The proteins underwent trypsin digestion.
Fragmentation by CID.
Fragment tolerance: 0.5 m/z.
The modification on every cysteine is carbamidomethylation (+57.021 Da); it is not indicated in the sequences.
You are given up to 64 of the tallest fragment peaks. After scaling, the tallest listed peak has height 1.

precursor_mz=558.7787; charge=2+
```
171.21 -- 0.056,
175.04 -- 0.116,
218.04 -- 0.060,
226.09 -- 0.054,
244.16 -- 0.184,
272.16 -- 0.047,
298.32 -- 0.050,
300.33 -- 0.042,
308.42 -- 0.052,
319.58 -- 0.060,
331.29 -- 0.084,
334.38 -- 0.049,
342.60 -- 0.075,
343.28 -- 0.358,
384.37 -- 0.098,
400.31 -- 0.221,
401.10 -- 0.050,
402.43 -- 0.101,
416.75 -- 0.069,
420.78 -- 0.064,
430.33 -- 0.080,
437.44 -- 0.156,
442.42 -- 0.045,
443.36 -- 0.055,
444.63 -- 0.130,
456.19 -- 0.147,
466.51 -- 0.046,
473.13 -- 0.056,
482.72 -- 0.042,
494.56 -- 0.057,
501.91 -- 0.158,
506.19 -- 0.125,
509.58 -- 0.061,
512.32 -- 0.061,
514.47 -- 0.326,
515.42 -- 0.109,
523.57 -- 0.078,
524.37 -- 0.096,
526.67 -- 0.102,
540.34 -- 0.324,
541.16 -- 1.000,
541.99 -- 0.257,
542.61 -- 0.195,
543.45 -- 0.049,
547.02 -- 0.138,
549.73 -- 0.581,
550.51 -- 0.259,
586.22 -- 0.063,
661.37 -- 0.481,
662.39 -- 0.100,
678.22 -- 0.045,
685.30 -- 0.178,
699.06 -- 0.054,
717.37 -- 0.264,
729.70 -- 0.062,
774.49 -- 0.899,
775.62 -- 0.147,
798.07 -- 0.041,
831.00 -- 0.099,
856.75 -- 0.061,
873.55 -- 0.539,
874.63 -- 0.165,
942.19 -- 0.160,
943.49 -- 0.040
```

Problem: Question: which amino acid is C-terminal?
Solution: That is arginine (R).

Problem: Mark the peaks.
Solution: 175.04: y1 +R, 400.31: y3 +PQ, 514.47: y4 +N, 661.37: y5 +M[+15.9949], 331.29: y5^2+, 774.49: y6 +L, 873.55: y7 +V, 437.44: y7^2+, 501.91: y8^2+ +E, 244.16: b2 +NE, 343.28: b3 +V, 456.19: b4 +L, 717.37: b6 +M[+15.9949]N, 226.09: b2-H2O, 549.73: precursor-H2O^2+, 515.42: y4 M+1, 662.39: y5 M+1, 775.62: y6 M+1, 874.63: y7 M+1

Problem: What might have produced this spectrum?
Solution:
#1 NEVLM[+15.9949]NPQR (prob. 0.99)

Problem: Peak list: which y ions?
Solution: y1, y3, y4, y5, y6, y7 and y8.

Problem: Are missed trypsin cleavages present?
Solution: None were missed.

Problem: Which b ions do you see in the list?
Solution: b2, b3, b4 and b6.

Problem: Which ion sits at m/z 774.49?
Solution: mz=774.49; ion=y6; description=the last 6 residues (LMNPQR), charge 1+